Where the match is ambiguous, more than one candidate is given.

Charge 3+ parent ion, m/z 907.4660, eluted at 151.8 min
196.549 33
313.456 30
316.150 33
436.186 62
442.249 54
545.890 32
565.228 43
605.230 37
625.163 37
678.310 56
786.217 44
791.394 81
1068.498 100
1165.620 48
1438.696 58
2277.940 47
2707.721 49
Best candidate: LGQSEVQLVQTVVDGVNYLIEC[Carbamidomethyl]EK (very likely, 90%)
Calculated mass: 2719.3738 Da
Error: +0.9 ppm
Explained intensity: 57%
Backbone bonds with an ion: 6 of 23
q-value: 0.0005
Taxon: Sparus aurata
Residues the ladder does not order: L1-V12, V13-V16, N17-Y18, C22-K24
Fragment annotation:
  436.186 y3
  565.228 y4
  678.310 y5
  791.394 y6
  1068.498 y8
  1438.696 y12
  1165.620 b11-H2O
  316.150 internal SEV

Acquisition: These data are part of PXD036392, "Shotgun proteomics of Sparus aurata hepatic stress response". In terms of species, the sample is from Sparus aurata. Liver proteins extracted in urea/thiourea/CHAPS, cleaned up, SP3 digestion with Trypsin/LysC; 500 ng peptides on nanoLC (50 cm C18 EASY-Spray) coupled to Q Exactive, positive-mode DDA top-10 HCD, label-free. Conditions of this sample: material: liver; trial: net handling; time: 45 days. Cleavage enzyme: trypsin. Source instrument: Q Exactive.